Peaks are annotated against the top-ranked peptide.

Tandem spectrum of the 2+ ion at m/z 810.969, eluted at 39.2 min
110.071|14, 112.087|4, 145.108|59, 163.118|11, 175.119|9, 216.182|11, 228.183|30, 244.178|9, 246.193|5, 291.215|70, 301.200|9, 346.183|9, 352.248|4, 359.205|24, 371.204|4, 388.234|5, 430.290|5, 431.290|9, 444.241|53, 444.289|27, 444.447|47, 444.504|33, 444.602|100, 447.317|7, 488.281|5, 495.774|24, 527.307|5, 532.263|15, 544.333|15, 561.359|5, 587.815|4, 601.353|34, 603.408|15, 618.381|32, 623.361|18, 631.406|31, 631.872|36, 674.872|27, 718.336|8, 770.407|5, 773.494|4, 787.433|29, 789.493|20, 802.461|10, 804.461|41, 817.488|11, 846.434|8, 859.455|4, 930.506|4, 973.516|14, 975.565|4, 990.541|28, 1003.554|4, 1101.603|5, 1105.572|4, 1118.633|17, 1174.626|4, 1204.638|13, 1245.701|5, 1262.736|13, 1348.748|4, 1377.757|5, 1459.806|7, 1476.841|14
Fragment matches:
291.215 → y1 +K[+144.1021]
447.317 → y2 +R
561.359 → y3 +N
618.381 → y4 +G
804.461 → y5 +W
990.541 → y6 +W
495.774 → y6^2+
1262.736 → y7 +K[+144.1021]
631.872 → y7^2+
1377.757 → y8 +D
244.178 → b1 +[+144.1021]-V
359.205 → b2 +D
631.406 → b3 +K[+144.1021]
817.488 → b4 +W
1003.554 → b5 +W
1174.626 → b7 +GN
587.815 → b7^2+
430.290 → y2-NH3
544.333 → y3-NH3
601.353 → y4-NH3
787.433 → y5-NH3
973.516 → y6-NH3
1245.701 → y7-NH3
623.361 → y7-NH3^2+
216.182 → a1
603.408 → a3
975.565 → a5
802.461 → precursor-NH3^2+
388.234 → int DK[+144.1021]
112.087 → Imm-R-NH3
145.108 → whole tag
Candidate sequences:
1. [+144.1021]-VDK[+144.1021]WWGNRK[+144.1021] (prob. 0.99)
Calculated mass: 1619.9262 Da
Matched intensity: 52%
Cleavages seen: 8 of 8
Order taken from the database: none

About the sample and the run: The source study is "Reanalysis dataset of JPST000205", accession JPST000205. Species of origin: Homo sapiens. Sample details: strain: HCT116; material: cells; health: colorectal cancer; itraq mix: metastatic clone (116, 117) vs non-metastatic parent clone (114, 115). Proteolysis: trypsin. The experiment used LTQ Orbitrap Velos as its mass spectrometer.